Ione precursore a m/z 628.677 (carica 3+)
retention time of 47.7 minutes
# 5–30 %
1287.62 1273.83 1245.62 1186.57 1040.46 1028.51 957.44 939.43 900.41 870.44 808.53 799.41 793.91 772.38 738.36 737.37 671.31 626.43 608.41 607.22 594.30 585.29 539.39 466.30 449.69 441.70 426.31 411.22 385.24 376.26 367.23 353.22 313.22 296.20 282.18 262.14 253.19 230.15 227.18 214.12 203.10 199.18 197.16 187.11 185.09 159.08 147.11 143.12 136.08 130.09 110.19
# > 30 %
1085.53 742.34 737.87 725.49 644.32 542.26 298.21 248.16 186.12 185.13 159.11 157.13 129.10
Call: KLALLSVTTGGTAEMYTK (prob. 99%)
Formula: C83H142N20O27S | Share of listed intensity explained: 42% | Cleavages seen: 13 of 17 | Taxon: Homo sapiens | Observed mass: 1883.009 Da | Residues the ladder does not order: K1-A3, G11-T12
Fragment ions:
* 147.11 = y1
* 248.16 = y2
* 411.22 = y3
* 542.26 = y4
* 671.31 = y5
* 742.34 = y6
* 900.41 = y8
* 957.44 = y9
* 313.22 = b3
* 426.31 = b4
* 539.39 = b5
* 626.43 = b6
* 725.49 = b7
* 129.10 = y1-H2O
* 130.09 = y1-NH3
* 230.15 = y2-H2O
* 441.70 = y8-H2O^2
* 939.43 = y9-H2O
* 1040.46 = y10-H2O
* 296.20 = b3-NH3
* 608.41 = b6-H2O
* 808.53 = b8-H2O
* 298.21 = internal LAL
* 385.24 = internal ALLS
* 136.08 = imm Y

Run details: Derived from Homo sapiens. Fragmentation: HCD.